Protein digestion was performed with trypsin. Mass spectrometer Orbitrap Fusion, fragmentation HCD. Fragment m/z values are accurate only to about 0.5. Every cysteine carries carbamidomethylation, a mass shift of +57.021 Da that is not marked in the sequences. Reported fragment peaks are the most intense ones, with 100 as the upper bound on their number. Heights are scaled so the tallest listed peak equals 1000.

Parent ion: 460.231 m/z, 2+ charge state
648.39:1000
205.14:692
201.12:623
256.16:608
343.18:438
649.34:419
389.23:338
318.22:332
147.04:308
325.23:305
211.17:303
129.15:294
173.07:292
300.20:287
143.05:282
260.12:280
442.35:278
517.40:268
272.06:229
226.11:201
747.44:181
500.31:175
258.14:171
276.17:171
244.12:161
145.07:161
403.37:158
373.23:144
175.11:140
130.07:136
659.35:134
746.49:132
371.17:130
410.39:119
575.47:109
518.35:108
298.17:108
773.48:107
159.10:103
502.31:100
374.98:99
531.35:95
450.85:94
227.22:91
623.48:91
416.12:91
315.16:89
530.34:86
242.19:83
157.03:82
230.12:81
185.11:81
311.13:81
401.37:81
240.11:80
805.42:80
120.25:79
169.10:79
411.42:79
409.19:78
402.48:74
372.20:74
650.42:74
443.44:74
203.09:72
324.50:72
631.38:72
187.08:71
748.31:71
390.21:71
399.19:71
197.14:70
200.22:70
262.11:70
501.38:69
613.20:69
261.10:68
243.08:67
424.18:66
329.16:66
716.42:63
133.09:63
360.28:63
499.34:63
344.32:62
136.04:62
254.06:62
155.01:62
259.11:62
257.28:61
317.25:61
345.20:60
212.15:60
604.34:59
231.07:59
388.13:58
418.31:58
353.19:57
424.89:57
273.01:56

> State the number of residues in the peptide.
8 residues long.

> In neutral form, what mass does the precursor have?
(m/z − 1.00728) × 2 = 918.447 Da.

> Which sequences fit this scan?
DGVMQLEK
Conf.: very high, 99%

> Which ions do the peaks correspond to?
y1-H2O = 129.15; a2 = 145.07; y1 = 147.04; b2-H2O = 155.01; b2 = 173.07; a3 = 244.12; b3-H2O = 254.06; y2-H2O = 258.14; b3 = 272.06; y2 = 276.17; y3 = 389.23; y3 isotope = 390.21; y4-H2O = 499.34; y4-NH3 = 500.31; y4-NH3 isotope = 501.38; y4 = 517.40; y4 isotope = 518.35; b5 = 531.35; y5-NH3 = 631.38; y5 = 648.39; y5 isotope = 649.34; y6 = 747.44; y6 isotope = 748.31; b7 = 773.48

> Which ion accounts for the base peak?
Ion: y5. m/z: 648.39. Corresponds to the last 5 residues (MQLEK), charge 1+.

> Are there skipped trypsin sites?
No site was missed.

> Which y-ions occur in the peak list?
y1, y2, y3, y4, y5 and y6.

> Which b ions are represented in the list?
b2, b3, b5 and b7.